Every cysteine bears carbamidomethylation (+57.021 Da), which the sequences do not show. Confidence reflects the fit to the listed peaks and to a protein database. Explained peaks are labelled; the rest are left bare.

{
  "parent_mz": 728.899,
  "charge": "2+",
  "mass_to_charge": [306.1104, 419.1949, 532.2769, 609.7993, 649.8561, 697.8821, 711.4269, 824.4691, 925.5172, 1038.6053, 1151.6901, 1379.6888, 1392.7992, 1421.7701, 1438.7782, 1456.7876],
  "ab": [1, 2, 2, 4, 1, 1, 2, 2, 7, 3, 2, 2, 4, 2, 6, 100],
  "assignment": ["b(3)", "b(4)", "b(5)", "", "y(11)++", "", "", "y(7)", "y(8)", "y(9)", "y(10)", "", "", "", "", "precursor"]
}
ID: GTM[Oxidation]ILTNLTALHR
Certainty: 0.90
Mods: oxidation on M3
Elemental formula: C62H109N19O19S
Calculated monoisotopic mass: 1455.7868 Da
Intensity explained: 85%
Cleavages seen: 5 of 12
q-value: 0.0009
Protein match: Cytochrome P450 2J5 (Cyp2j5, O54749)
Measured neutral mass: 1455.783 Da
Order not shown by the fragments: G1-T2, N7-R13

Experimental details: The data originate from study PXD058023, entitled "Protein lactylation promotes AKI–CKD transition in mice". Material from Mus musculus was analysed. Experimental condition: material: kidney. Digestion enzyme: trypsin. For these measurements the instrument was timsTOF Pro. The software merged each recognised isotope cluster into one peak at charge 1.